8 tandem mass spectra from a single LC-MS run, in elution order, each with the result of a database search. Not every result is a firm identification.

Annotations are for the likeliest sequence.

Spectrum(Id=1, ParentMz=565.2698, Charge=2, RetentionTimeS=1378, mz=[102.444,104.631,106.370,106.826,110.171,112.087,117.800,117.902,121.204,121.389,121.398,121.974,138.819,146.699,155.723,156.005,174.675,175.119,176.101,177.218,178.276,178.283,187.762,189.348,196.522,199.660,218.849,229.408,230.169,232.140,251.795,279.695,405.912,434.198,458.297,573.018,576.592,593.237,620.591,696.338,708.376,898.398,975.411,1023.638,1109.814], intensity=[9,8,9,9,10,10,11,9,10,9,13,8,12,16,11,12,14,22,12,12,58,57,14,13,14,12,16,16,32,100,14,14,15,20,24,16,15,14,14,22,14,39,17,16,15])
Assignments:
232.140: y2
898.398: b6
230.169: intact tag
175.119: y1
696.338: b4
434.198: y4
112.087: immonium R-NH3
Suggested sequence: [TMT6plex]-SYTDSDGR
Certainty: 35%

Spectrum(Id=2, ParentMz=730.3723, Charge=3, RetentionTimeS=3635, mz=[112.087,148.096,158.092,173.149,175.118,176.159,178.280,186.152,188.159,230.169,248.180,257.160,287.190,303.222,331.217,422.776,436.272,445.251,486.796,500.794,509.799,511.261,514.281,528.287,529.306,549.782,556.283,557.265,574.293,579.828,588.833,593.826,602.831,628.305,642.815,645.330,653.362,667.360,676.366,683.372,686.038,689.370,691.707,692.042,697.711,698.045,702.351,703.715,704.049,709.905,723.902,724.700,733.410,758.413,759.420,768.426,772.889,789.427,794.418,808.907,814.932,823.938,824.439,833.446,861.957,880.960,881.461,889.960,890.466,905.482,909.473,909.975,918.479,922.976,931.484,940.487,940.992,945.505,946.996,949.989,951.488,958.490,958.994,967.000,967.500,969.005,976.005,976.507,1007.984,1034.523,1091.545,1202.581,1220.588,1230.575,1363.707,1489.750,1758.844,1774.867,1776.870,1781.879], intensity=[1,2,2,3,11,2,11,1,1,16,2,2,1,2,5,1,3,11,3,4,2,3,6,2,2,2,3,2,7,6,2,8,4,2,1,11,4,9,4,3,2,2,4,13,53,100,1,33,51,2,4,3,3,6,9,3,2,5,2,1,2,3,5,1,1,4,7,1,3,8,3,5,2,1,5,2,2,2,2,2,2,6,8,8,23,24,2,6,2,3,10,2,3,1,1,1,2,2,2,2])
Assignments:
698.045: precursor-H3PO4 3+ M+1
697.711: precursor-H3PO4 3+
230.169: intact tag
445.251: y5
645.330: y7
175.118: y1
1091.545: y11
759.420: b10-H3PO4 2+
667.360: b8-H3PO4 2+
905.482: y9
593.826: b7-H3PO4 2+
574.293: y6
881.461: b13-H3PO4 2+ M+1
514.281: b3-H3PO4
758.413: y8
331.217: b1
824.439: b11-H3PO4 2+ M+1
789.427: y13 2+
909.975: b14-H3PO4 2+ M+1
880.960: b13-H3PO4 2+
723.902: b9-H3PO4 2+
500.794: b5-H3PO4 2+
909.473: b14-H3PO4 2+
436.272: b4-H3PO4 2+
724.700: precursor-NH3 3+
1220.588: y12
1034.523: y10
823.938: b11-H3PO4 2+
556.283: y6-H2O
529.306: b6-H3PO4 2+
303.222: a1
257.160: y2-NH3
772.889: b9 2+
1202.581: y12-H2O
557.265: y6-NH3
549.782: b5 2+
628.305: y7-NH3
158.092: y1-NH3
642.815: b7 2+
112.087: immonium R-NH3
Suggested sequence: [TMT6plex]-TNS[Phospho]K[TMT6plex]EGEFIAEGGGVR
Certainty: 95%
Protein: Fibrinogen alpha chain (FGA, P68213)

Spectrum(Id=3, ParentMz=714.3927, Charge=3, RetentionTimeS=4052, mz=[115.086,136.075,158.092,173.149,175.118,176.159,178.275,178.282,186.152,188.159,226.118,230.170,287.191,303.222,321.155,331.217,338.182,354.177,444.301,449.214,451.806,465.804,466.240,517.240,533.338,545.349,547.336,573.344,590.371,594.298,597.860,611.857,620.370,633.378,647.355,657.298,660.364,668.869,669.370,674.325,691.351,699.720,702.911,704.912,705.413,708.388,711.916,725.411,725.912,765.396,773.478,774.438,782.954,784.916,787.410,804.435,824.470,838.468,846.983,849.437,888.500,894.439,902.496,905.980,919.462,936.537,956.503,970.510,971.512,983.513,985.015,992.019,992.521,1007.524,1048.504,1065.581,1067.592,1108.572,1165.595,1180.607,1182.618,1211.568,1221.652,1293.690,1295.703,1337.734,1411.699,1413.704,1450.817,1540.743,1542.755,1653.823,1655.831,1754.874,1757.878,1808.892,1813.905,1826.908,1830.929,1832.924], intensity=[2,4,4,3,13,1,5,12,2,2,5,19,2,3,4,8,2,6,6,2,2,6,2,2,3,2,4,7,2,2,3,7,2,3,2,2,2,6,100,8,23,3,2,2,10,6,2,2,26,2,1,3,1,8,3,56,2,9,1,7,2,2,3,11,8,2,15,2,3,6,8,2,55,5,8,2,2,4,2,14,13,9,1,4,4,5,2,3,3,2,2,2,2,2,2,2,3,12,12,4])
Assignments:
669.370: b7 2+
804.435: y6
725.912: b8 2+
691.351: y5
230.170: intact tag
175.118: y1
905.980: y12 2+
1211.568: y9
838.468: b10 2+
919.462: y7
784.916: y10 2+
674.325: y5-NH3
331.217: b1
1048.504: y8
573.344: b3
849.437: y11 2+
611.857: b6 2+
354.177: internal PQQ
465.804: b4 2+
708.388: precursor-H2O 3+
444.301: b2
226.118: internal PQ
1337.734: b7
136.075: immonium Y
158.092: y1-NH3
547.336: b5 2+
321.155: y2-NH3
1450.817: b8
902.496: b11 2+
774.438: b9 2+
787.410: y6-NH3
303.222: a1
517.240: internal PQQY
660.364: b7-H2O 2+
765.396: internal K[TMT6plex]YED
449.214: y3-NH3
594.298: y4
338.182: y2
545.349: a3
466.240: y3
Suggested sequence: [TMT6plex]-TIEK[TMT6plex]YEDIPQQYR
Certainty: 99%
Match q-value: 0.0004

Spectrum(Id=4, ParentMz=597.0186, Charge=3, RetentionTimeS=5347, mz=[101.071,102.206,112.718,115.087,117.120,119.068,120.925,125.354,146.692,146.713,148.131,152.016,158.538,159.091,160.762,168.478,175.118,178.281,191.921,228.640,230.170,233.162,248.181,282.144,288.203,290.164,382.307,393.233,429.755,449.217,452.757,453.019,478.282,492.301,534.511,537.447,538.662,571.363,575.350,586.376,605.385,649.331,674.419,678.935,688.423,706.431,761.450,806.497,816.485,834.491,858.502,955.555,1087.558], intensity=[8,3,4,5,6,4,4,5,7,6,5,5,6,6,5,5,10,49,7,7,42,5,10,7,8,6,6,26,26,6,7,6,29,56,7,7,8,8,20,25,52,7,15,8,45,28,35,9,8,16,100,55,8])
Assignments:
858.502: y8
492.301: b2
955.555: y9
230.170: intact tag
478.282: y9 2+
429.755: y8 2+
575.350: y5
834.491: b6
175.118: y1
806.497: a6
816.485: b6-H2O
288.203: y2
Suggested sequence: [TMT6plex]-VYASALPSVPVTSLR
Certainty: 60%

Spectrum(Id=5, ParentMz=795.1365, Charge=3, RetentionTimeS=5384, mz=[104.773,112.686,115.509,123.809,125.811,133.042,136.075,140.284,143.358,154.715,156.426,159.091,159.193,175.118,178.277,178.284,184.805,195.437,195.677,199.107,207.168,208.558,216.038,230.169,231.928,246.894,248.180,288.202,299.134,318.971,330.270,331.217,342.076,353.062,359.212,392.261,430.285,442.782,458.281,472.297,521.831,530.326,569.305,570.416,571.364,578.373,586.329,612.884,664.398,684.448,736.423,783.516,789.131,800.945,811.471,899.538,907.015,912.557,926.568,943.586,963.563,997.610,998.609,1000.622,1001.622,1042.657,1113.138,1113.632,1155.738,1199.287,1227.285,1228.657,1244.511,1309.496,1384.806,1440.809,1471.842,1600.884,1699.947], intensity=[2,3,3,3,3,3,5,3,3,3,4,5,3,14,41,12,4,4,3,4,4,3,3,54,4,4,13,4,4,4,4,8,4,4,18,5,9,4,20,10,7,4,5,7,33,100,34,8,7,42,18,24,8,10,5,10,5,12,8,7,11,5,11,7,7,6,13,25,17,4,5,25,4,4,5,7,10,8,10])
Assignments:
578.373: b6 2+
230.169: intact tag
586.329: b3
359.212: b1
1155.738: b6
175.118: y1
472.297: b4 2+
612.884: b7-H2O 2+
926.568: b4-NH3
331.217: a1
521.831: b5 2+
943.586: b4
1042.657: b5
569.305: b3-NH3
Suggested sequence: [TMT6plex]-ENLK[TMT6plex]VLSVK[TMT6plex]FDDMR with an M+2 precursor
Certainty: 35%

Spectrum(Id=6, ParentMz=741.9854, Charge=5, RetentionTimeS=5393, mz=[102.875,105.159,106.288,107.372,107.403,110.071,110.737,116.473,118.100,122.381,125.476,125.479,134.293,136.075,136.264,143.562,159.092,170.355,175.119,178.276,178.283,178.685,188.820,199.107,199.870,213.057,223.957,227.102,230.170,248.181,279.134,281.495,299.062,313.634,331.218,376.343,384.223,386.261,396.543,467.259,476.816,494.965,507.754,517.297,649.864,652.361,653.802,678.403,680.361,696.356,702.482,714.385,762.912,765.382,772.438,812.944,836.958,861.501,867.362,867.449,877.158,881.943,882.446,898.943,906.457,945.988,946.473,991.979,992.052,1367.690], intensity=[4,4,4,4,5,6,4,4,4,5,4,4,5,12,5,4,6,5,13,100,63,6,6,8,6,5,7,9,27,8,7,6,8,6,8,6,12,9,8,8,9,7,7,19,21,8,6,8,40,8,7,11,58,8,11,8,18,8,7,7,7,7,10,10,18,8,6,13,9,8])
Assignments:
762.912: y11 2+
680.361: b3
230.170: intact tag
649.864: y9 2+
517.297: b2
906.457: b5
175.119: y1
991.979: b11 2+
136.075: immonium Y
714.385: y10 2+
898.943: b10 2+
476.816: y6 2+
652.361: a3
331.218: b1
702.482: y4
110.071: immonium H
159.092: immonium W
Suggested sequence: [TMT6plex]-TWYPEM[Oxidation]PK[TMT6plex]C[Carbamidomethyl]EWVVPEGC[Carbamidomethyl]EHILK[TMT6plex]GR with an M+1 precursor
Certainty: 95%
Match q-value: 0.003
Protein: Complement component 4 binding protein alpha (LOC100855476, A0A8C0YYV5)

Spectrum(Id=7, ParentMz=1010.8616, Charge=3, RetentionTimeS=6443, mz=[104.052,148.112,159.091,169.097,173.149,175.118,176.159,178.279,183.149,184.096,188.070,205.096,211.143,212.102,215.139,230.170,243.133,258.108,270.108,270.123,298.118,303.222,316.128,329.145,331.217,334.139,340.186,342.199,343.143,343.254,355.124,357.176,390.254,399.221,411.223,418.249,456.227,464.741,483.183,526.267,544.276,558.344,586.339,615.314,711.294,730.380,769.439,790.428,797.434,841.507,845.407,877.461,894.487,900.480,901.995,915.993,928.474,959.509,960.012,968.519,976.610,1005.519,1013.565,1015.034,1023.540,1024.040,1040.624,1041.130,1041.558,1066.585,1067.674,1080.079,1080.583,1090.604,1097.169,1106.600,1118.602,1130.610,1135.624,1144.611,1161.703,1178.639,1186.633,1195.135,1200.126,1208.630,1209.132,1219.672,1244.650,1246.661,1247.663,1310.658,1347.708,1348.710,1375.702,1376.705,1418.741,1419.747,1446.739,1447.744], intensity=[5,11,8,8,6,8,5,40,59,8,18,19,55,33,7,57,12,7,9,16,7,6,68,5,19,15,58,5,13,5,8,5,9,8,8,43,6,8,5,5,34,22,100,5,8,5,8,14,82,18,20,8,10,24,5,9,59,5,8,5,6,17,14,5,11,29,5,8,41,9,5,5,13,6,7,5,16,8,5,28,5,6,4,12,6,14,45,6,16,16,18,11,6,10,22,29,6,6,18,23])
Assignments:
586.339: b4
797.434: b6
316.128: y2-H2O
928.474: b7
340.186: internal PLE
230.170: intact tag
418.249: b2
1041.558: b8
544.276: y4
900.480: a7
558.344: a4
331.217: b1
205.096: y1
334.139: y2
1013.565: a8
790.428: internal PGDYK[TMT6plex]
1208.630: b18 2+
343.143: internal PNM
1080.583: b16 2+ M+1
1310.658: b11
1023.540: b15 2+
915.993: b13 2+
270.108: internal PGD
390.254: a2
960.012: b14 2+ M+1
769.439: a6
411.223: internal EAPL
877.461: internal PGDYK[TMT6plex]S
159.091: immonium W
1200.126: b18-NH3 2+
456.227: internal PNML
303.222: a1
1080.079: b16 2+
1015.034: b15-NH3 2+
104.052: immonium M
959.509: b14 2+
526.267: y4-H2O
329.145: internal QEA
615.314: y5
Suggested sequence: [TMT6plex]-TSPAPNMLPGDYK[TMT6plex]SQLQEAPLEW
Certainty: 99%
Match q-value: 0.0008

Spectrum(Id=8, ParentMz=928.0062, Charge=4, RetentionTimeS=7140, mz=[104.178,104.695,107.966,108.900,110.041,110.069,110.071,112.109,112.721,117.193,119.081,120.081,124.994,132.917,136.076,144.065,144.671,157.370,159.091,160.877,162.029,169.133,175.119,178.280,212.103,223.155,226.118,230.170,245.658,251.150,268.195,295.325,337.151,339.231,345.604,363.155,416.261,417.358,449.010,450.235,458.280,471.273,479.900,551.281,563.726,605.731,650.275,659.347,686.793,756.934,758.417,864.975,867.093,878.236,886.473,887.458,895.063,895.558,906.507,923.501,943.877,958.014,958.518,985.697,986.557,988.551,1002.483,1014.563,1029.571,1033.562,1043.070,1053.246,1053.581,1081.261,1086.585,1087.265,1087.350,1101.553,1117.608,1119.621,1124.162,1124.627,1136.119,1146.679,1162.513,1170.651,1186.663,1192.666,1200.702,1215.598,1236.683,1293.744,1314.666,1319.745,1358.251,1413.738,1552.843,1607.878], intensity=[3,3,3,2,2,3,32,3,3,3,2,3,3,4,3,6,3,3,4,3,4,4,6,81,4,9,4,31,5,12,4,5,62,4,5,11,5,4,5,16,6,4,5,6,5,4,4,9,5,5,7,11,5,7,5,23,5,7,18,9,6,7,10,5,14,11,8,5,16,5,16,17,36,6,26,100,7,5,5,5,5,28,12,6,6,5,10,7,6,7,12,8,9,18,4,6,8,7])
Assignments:
110.071: immonium H
230.170: intact tag
1086.585: y19 2+
887.458: y9
1043.070: y18 2+
1136.119: y20 2+
864.975: y15 2+
958.518: y16 2+ M+1
1314.666: y13
659.347: y7
923.501: precursor-NH3 4+
1002.483: y10
958.014: y16 2+
758.417: y8
1192.666: y21 2+
1215.598: y12
551.281: y11 2+
175.119: y1
416.261: y4
1014.563: y17 2+
1101.553: y11
159.091: immonium W
Suggested sequence: [TMT6plex]-VHLTAEEK[Succinyl]SLVSGLWGK[TMT6plex]VNVDEVGGEALGR with an M+1 precursor
Certainty: 90%

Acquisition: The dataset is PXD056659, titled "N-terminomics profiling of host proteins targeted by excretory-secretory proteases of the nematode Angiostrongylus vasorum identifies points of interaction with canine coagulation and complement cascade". The study's record names Canis lupus familiaris and Angiostrongylus vasorum. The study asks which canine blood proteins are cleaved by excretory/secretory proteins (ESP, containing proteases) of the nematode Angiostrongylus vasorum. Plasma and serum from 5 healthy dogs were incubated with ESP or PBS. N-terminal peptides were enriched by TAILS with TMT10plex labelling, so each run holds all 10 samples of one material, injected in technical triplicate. Conditions of this sample: material: plasma (citrate); health: healthy; tmt channels: Angiostrongylus vasorum ESP-treated and PBS control, 5 dogs each; extract: post-polymer N-terminal peptides (TAILS). The proteins had been digested by trypsin. Peptides were fragmented with HCD and the spectra were recorded on Orbitrap Fusion Lumos.